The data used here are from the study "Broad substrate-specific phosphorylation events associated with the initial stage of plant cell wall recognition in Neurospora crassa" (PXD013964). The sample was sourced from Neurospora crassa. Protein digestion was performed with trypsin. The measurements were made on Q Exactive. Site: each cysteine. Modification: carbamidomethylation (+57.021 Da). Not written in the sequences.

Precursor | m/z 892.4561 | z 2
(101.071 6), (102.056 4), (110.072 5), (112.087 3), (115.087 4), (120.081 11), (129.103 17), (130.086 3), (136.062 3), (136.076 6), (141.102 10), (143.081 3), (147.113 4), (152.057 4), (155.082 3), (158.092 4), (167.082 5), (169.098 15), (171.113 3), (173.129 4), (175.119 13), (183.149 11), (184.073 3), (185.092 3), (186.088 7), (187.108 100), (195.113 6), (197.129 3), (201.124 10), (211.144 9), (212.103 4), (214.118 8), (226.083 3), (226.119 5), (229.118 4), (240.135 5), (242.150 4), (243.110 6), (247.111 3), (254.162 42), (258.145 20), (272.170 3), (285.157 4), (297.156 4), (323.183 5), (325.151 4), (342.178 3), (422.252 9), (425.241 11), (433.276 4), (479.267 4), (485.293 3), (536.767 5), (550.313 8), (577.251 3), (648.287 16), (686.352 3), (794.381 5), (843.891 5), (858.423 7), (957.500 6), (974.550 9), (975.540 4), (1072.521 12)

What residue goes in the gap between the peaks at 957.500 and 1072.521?
For a gap of 115.021, the match is aspartate (D), with residue mass 115.027.

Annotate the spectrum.
187.11 y2 +PA; 258.15 y3 +A; 254.16 b2 +RP; 577.25 b5 +S(+79.97)VG; 648.29 b6 +A; 858.42 b8 +PL; 957.50 b9 +V; 1072.52 b10 +D; 536.77 b10 2+; 169.10 y2-H2O; 240.14 y3-H2O; 323.18 b3-H3PO4; 422.25 b4-H3PO4; 550.31 b6-H3PO4; 974.55 b10-H3PO4; 158.09 int(QG-CO); 171.11 int(VA); 183.15 int(PL-CO); 186.09 int(QG); 201.12 int(DI-CO); 211.14 int(PL); 214.12 int(GGV); 226.12 int(GAP); 229.12 int(DI); 242.15 int(IQ); 243.11 int(QGG); 285.16 int(GGVA); 342.18 int(QGGV); 425.24 int(PLVD); 101.07 imm Q; 112.09 imm R-NH3

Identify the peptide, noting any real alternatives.
RPS(+79.97)VGAPLVDIQGGVAPA
Certainty: high